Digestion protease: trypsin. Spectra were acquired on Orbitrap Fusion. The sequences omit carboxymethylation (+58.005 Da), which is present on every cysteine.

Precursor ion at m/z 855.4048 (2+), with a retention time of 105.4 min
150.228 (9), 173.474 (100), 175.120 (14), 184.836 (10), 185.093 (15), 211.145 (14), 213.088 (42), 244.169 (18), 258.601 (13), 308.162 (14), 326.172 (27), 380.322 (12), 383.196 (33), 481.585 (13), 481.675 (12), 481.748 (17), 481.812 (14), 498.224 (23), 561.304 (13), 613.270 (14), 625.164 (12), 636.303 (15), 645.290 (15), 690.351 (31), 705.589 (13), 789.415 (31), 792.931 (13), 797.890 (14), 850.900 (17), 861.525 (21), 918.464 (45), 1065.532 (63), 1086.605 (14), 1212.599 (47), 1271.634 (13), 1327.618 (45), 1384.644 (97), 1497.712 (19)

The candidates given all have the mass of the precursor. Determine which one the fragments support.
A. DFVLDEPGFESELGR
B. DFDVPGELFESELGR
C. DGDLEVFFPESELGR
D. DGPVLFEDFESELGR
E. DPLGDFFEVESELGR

E, which is DPLGDFFEVESELGR. Matched b and y ions per candidate: 4 for A, 4 for B, 4 for C, 4 for D and 16 for E.

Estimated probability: 0.99
Annotation: y1 = 175.120; y5 = 561.304; y6 = 690.351; y7 = 789.415; y8 = 918.464; y9 = 1065.532; y10 = 1212.599; y11 = 1327.618; y12 = 1384.644; y13 = 1497.712; y14^2 = 797.890; b2 = 213.088; b3 = 326.172; b4 = 383.196; b5 = 498.224; b6 = 645.290; b3-18 = 308.162; a2 = 185.093; int PL = 211.145